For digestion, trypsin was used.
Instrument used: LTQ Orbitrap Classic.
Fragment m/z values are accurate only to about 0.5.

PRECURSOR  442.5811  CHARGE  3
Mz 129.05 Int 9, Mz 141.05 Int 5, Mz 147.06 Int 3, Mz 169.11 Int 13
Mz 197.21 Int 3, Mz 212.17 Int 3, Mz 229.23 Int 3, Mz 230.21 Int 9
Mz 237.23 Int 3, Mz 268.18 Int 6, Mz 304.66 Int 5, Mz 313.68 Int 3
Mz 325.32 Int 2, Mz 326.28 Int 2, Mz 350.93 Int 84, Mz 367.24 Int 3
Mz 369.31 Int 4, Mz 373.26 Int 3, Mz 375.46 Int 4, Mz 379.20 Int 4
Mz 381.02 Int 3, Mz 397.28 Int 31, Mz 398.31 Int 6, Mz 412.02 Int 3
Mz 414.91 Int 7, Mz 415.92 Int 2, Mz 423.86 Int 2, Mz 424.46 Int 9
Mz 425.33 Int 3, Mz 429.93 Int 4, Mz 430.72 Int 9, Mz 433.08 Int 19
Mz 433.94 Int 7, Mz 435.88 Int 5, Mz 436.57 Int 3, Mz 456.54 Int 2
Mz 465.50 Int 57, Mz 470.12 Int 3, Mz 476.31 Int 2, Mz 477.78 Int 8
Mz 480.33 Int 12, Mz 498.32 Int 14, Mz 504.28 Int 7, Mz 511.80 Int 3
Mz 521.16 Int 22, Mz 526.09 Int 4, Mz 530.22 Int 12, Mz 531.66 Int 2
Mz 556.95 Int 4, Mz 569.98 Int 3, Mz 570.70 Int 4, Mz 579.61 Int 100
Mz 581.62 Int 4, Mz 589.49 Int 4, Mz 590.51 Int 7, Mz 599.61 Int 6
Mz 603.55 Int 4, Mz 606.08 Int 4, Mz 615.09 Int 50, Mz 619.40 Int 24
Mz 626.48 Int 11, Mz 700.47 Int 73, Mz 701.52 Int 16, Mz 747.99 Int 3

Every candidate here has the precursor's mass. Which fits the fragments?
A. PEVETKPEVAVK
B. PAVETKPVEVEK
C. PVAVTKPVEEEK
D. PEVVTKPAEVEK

Option B: PAVETKPVEVEK.

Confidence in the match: near certain, 99%
Annotated peaks: 579.61 (y_10 2+), 350.93 (y_6 2+), 700.47 (y_6), 465.50 (y_8 2+), 615.09 (y_11 2+), 397.28 (b_4), 701.52 (y_6 M+1), 498.32 (b_5), 169.11 (b_2), 530.22 (y_9 2+), 480.33 (b_5-H2O), 626.48 (b_6), 504.28 (y_4), 414.91 (y_7 2+), 268.18 (b_3), 398.31 (b_4 M+1), 379.20 (b_4-H2O), 313.68 (b_6 2+), 476.31 (b_9 2+)